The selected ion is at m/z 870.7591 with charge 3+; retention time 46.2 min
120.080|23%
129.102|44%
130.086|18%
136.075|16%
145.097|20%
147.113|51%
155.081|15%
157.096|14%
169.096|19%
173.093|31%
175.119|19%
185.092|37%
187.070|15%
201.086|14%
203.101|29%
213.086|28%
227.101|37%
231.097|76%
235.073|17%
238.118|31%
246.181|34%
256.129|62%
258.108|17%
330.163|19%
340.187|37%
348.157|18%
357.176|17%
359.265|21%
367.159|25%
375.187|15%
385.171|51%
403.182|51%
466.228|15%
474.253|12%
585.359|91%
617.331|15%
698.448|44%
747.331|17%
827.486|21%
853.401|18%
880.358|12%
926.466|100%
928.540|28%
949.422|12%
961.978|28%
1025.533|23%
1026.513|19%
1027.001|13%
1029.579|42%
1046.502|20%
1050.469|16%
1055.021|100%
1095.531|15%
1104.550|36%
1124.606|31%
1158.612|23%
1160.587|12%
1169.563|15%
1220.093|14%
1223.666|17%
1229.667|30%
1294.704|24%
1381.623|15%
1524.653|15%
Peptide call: unassigned

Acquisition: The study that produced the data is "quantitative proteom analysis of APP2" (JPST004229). The specimen is from Arabidopsis thaliana. Protein cleavage by trypsin. Measured on Orbitrap Exploris 480 (HCD).